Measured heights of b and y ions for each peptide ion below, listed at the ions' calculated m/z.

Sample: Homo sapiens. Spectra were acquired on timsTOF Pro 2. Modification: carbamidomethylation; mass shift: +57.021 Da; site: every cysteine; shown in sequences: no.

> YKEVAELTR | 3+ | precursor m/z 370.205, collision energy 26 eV
276.1666; 57.1 <y2>
389.2507; 45.5 <y3>
421.2082; 61.0 <b3>
518.2933; 16.9 <y4>
520.2766; 68.8 <b4>
688.3988; 100.0 <y6>
817.4414; 66.2 <y7>

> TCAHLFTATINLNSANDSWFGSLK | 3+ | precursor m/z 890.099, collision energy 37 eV
404.2504; 100.0 <y4>
527.2536; 64.6 <y9²⁺>
551.3188; 90.8 <y5>
672.3425; 90.8 <b12²⁺>
730.3341; 73.8 <b6>
824.4301; 15.4 <y7>
939.4570; 15.4 <y8>
1003.4666; 15.4 <b9>
1053.5000; 44.6 <y9>
1124.5371; 18.5 <y10>
1325.6121; 16.9 <y12>

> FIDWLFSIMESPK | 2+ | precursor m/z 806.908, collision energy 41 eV
331.1976; 69.0 <y3>
376.1867; 65.5 <b3>
591.2807; 100.0 <y5>
791.3968; 32.2 <y7>
938.4652; 66.7 <y8>
1051.5492; 11.9 <y9>
1237.6285; 14.3 <y10>
1352.6555; 39.3 <y11>

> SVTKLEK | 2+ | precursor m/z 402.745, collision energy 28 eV
276.1554; 26.6 <y2>
288.1554; 11.1 <b3>
389.2395; 55.0 <y3>
416.2504; 10.9 <b4>
517.3344; 42.7 <y4>
529.3344; 9.7 <b5>
618.3821; 100.0 <y5>
658.3770; 17.8 <b6>
717.4505; 24.3 <y6>

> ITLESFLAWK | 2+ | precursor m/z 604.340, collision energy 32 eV
333.1921; 91.9 <y2>
404.2292; 29.9 <y3>
517.3133; 11.5 <y4>
664.3817; 48.3 <y5>
751.4138; 82.8 <y6>
880.4564; 50.6 <y7>
993.5404; 100.0 <y8>
1094.5880; 46.0 <y9>